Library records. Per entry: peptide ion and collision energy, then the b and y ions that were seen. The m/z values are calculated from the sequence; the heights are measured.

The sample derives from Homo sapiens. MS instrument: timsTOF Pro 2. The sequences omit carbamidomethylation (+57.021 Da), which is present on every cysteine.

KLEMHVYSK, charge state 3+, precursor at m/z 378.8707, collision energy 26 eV
- mass: 371.229 rel: 0.69 annotation: b3+
- mass: 397.208 rel: 0.55 annotation: y3+
- mass: 447.213 rel: 0.34 annotation: y7++
- mass: 496.277 rel: 0.68 annotation: y4+
- mass: 503.755 rel: 1.00 annotation: y8++
- mass: 633.336 rel: 0.62 annotation: y5+
- mass: 639.328 rel: 0.80 annotation: b5+
- mass: 893.419 rel: 0.66 annotation: y7+

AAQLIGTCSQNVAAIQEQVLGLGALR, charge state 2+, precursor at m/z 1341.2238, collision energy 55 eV
- mass: 271.140 rel: 1.00 annotation: b3+
- mass: 384.224 rel: 0.94 annotation: b4+
- mass: 416.262 rel: 0.34 annotation: y4+
- mass: 497.308 rel: 0.30 annotation: b5+
- mass: 529.346 rel: 0.21 annotation: y5+
- mass: 554.330 rel: 0.62 annotation: b6+
- mass: 586.367 rel: 0.49 annotation: y6+
- mass: 655.377 rel: 0.30 annotation: b7+
- mass: 699.451 rel: 0.52 annotation: y7+
- mass: 798.520 rel: 0.43 annotation: y8+
- mass: 815.408 rel: 0.43 annotation: b8+
- mass: 902.440 rel: 0.46 annotation: b9+
- mass: 926.578 rel: 0.42 annotation: y9+
- mass: 1030.499 rel: 0.28 annotation: b10+
- mass: 1055.621 rel: 0.07 annotation: y10+
- mass: 1144.542 rel: 0.37 annotation: b11+
- mass: 1183.679 rel: 0.32 annotation: y11+
- mass: 1243.610 rel: 0.62 annotation: b12+
- mass: 1296.763 rel: 0.06 annotation: y12+
- mass: 1314.647 rel: 0.33 annotation: b13+
- mass: 1367.801 rel: 0.16 annotation: y13+
- mass: 1385.684 rel: 0.30 annotation: b14+
- mass: 1438.838 rel: 0.44 annotation: y14+
- mass: 1498.768 rel: 0.42 annotation: b15+

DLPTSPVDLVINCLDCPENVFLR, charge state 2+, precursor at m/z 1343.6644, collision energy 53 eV
- mass: 288.203 rel: 0.45 annotation: y2+
- mass: 514.251 rel: 1.00 annotation: b5+
- mass: 534.340 rel: 0.87 annotation: y4+
- mass: 648.383 rel: 0.28 annotation: y5+
- mass: 874.478 rel: 0.72 annotation: y7+
- mass: 938.483 rel: 0.90 annotation: b9+
- mass: 1037.551 rel: 0.42 annotation: b10+
- mass: 1150.635 rel: 0.39 annotation: b11+
- mass: 1424.709 rel: 0.54 annotation: b13+

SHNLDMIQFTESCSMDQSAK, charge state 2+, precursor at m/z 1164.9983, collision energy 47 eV
- mass: 305.182 rel: 1.00 annotation: y3+
- mass: 433.241 rel: 0.40 annotation: y4+
- mass: 548.267 rel: 0.59 annotation: y5+
- mass: 567.252 rel: 0.76 annotation: b5+
- mass: 811.377 rel: 0.29 annotation: b7+
- mass: 1086.504 rel: 0.65 annotation: b9+
- mass: 1142.445 rel: 0.38 annotation: y10+

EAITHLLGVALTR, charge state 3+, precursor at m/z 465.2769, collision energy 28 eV
- mass: 276.167 rel: 0.60 annotation: y2+
- mass: 389.251 rel: 0.33 annotation: y3+
- mass: 460.288 rel: 0.89 annotation: y4+
- mass: 540.830 rel: 0.65 annotation: y10++
- mass: 552.278 rel: 0.31 annotation: b5+
- mass: 559.356 rel: 0.27 annotation: y5+
- mass: 597.372 rel: 0.71 annotation: y11++
- mass: 616.378 rel: 1.00 annotation: y6+
- mass: 632.890 rel: 0.59 annotation: y12++
- mass: 665.362 rel: 0.28 annotation: b6+
- mass: 729.462 rel: 0.42 annotation: y7+
- mass: 835.467 rel: 0.53 annotation: b8+
- mass: 842.546 rel: 0.35 annotation: y8+
- mass: 979.605 rel: 0.19 annotation: y9+
- mass: 1080.652 rel: 0.37 annotation: y10+

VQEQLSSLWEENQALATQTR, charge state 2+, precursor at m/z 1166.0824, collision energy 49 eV
- mass: 404.225 rel: 0.91 annotation: y3+
- mass: 485.235 rel: 1.00 annotation: b4+
- mass: 505.273 rel: 0.90 annotation: y4+
- mass: 576.310 rel: 0.41 annotation: y5+
- mass: 598.320 rel: 0.55 annotation: b5+
- mass: 685.352 rel: 0.37 annotation: b6+
- mass: 760.431 rel: 0.74 annotation: y7+
- mass: 885.468 rel: 0.17 annotation: b8+
- mass: 1131.575 rel: 0.22 annotation: y10+
- mass: 1559.781 rel: 0.56 annotation: y13+
- mass: 1571.734 rel: 0.24 annotation: b13+

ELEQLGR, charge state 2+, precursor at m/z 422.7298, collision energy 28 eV
- mass: 232.140 rel: 0.34 annotation: y2+
- mass: 243.134 rel: 0.28 annotation: b2+
- mass: 345.224 rel: 0.77 annotation: y3+
- mass: 473.283 rel: 0.84 annotation: y4+
- mass: 602.326 rel: 1.00 annotation: y5+
- mass: 715.410 rel: 0.42 annotation: y6+